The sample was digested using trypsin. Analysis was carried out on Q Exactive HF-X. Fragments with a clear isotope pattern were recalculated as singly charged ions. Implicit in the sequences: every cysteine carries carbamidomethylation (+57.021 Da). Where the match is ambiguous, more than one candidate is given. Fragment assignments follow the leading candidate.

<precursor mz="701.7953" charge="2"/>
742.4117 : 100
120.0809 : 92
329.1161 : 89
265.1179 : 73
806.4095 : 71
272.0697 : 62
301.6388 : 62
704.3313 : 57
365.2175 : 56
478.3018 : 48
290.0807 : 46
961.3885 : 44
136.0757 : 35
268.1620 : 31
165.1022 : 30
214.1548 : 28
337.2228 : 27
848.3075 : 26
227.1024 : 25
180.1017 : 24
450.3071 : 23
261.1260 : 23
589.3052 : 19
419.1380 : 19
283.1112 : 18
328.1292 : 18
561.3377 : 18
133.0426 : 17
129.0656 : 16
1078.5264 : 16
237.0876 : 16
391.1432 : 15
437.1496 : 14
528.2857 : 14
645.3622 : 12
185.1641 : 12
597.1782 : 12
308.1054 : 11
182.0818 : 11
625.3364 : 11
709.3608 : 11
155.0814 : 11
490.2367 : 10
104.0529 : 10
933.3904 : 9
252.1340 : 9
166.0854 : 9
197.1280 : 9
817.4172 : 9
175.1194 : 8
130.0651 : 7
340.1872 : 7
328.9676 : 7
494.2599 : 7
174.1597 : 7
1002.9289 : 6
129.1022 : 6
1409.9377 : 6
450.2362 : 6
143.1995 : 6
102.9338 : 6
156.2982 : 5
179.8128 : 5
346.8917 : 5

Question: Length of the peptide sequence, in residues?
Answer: Peptide length = 11 residues.

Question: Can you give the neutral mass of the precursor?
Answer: By the relation M = (m/z − 1.00728) × 2, M is 1401.576 Da.

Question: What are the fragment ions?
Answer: 104.0529 = Imm-M; 120.0809 = Imm-F; 133.0426 = Imm-C(cam); 136.0757 = Imm-Y; 182.0818 = y1; 252.1340 = int. PPG; 265.1179 = y2-CH4SO; 272.0697 = b2-H2O; 290.0807 = b2; 329.1161 = y2; 365.2175 = int. PPGL; 419.1380 = b3-H2O; 437.1496 = b3; 478.3018 = int. PPGLI; 528.2857 = int. PGLIM(ox); 597.1782 = b4; 625.3364 = int. PPGLIM(ox); 645.3622 = y6-CH4SO; 709.3608 = y6; 742.4117 = y7-CH4SO; 806.4095 = y7; 848.3075 = b7; 933.3904 = a8; 961.3885 = b8

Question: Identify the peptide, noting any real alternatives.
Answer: ECFCPPGLIM(ox)Y
How sure: firm, 99%

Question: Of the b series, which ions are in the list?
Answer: b2, b3, b4, b7 and b8.

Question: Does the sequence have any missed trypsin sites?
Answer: Missed cleavages: none.

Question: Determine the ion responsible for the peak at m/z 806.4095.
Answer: At m/z 806.4095: y7, corresponding to the last 7 residues (PPGLIMY), charge 1+.